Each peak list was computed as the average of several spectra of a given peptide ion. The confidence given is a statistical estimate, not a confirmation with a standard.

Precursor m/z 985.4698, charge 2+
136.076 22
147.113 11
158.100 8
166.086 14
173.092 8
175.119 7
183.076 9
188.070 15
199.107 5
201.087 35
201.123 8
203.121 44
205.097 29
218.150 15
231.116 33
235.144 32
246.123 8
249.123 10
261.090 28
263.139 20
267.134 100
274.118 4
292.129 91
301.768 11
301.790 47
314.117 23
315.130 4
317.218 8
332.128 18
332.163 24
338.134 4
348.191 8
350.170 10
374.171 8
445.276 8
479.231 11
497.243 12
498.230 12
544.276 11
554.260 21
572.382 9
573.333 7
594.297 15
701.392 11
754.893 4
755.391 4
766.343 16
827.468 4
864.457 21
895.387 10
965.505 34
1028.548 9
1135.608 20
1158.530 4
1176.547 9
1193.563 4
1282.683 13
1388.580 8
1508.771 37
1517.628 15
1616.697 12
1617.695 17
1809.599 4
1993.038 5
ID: EAMEPEFK(+43.01)TYQQQVAK
Chance of being right: 99%
Runners-up: n/a
Modified residues: carbamylation on K8
Formula: C86H132N22O29S
Calculated monoisotopic mass: 1968.9251 Da
Share of listed intensity explained: 23%
Backbone bonds with an ion: 11 of 15
Peak identities:
| m/z | ion |
|---|---|
| 136.076 | imm(Y) |
| 147.113 | y1+ |
| 173.092 | a2+ |
| 183.076 | b2-H2O+ |
| 201.087 | b2+ |
| 201.123 | y2-NH3+ |
| 218.150 | y2+ |
| 314.117 | b3-H2O+ |
| 317.218 | y3+ |
| 332.128 | b3+ |
| 374.171 | internal-PEF |
| 445.276 | y4+ |
| 573.333 | y5+ |
| 701.392 | y6+ |
| 755.391 | y12++ |
| 864.457 | y7+ |
| 965.505 | y8+ |

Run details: The sample comes from Escherichia coli. Which fragmentation method? HCD.